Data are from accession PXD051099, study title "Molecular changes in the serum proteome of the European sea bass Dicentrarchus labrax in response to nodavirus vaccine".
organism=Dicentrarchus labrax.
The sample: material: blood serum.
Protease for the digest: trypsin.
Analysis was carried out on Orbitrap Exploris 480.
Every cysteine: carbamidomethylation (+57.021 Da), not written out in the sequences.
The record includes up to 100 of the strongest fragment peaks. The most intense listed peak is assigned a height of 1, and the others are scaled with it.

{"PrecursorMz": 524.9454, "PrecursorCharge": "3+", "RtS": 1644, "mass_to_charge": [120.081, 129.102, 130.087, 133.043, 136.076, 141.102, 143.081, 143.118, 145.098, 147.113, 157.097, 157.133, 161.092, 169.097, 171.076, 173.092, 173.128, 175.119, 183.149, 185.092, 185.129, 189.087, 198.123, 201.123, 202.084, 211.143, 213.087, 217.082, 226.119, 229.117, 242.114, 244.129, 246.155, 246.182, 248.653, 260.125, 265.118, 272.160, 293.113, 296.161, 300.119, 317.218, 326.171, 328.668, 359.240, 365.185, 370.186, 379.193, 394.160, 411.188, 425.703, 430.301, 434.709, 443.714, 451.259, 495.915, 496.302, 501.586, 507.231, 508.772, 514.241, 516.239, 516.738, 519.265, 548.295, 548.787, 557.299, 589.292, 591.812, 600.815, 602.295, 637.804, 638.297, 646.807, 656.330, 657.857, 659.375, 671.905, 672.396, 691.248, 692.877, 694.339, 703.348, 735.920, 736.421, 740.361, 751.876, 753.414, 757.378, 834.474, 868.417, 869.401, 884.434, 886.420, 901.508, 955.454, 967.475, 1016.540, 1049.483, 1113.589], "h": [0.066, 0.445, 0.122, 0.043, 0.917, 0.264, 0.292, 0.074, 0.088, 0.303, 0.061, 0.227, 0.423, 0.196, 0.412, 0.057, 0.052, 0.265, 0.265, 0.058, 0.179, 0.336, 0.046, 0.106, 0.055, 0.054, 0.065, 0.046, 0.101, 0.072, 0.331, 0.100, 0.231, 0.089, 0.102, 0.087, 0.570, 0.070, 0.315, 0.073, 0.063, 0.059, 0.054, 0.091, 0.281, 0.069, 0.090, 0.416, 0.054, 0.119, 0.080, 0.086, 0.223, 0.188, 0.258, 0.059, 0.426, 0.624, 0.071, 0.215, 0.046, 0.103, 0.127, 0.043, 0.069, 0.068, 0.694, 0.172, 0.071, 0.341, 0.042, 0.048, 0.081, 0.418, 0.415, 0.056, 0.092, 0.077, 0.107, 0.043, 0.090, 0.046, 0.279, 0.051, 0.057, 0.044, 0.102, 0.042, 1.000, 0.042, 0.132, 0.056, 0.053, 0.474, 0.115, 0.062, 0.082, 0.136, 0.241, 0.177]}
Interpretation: STAISPDNKNDIAVK [0.99]
Modified residues: none | Elemental formula: C66H113N19O25 | Bond coverage: 11 of 14 | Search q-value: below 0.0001 | From protein: EGF-like domain-containing protein (LOC127374539, A0A8C4H5Z3) | Residues: 301-315 | Order not shown by the fragments: S1-T2, N8-K9, N10-D11
Peak assignments: {"129.102": "y1-18", "130.087": "y1-17", "147.113": "y1", "161.092": "a2", "171.076": "b2-18", "189.087": "b2", "242.114": "b3-18", "246.182": "y2", "260.125": "b3", "272.160": "internal AIS", "300.119": "internal SPD", "317.218": "y3", "430.301": "y4", "451.259": "y8^2+", "508.772": "y9^2+", "519.265": "p-17^3+", "548.295": "y10-18^2+", "548.787": "y10-17^2+", "557.299": "b6", "591.812": "y11-18^2+", "600.815": "y11^2+", "659.375": "y6", "692.877": "y13^2+", "901.508": "y8", "1016.540": "y9", "1113.589": "y10"}
Probably co-isolated: YETCHLAR, 2+, precursor 525.25. Ions: y1 175.119, y2 246.155, b2 293.113, y3 359.240, b3 394.160, y4 496.302, y5 656.330, b5 691.248, y6 757.378, y7 886.420